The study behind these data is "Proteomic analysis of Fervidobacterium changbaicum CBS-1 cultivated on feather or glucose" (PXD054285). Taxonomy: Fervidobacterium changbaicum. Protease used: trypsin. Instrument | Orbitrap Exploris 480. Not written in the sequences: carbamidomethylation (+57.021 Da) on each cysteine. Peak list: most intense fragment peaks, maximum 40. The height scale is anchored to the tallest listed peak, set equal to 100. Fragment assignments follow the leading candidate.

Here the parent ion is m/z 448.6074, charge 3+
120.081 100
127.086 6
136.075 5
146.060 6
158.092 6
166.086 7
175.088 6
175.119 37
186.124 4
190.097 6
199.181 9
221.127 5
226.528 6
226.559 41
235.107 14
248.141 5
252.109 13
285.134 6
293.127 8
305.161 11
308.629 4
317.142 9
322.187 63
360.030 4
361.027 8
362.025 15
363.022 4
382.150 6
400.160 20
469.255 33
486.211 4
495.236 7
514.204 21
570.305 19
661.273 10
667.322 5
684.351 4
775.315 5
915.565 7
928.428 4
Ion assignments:
| m/z | ion |
|---|---|
| 158.09 | y1-17 |
| 175.12 | y1 |
| 199.18 | a2 |
| 915.57 | y8 |
Interpretation: LLAMTALDKVIR
Confidence: 0.60
Competing matches: other (confidence 0.40)
Observed mass: 1342.800 Da
Further peaks fit a co-eluting peptide: DFHNFNTFFR, charge 3, m/z 448.88; its peaks: y2 322.19, b3 400.16, y3 469.26, b4 514.20, y4 570.31, b5 661.27, y5 684.35, b6 775.32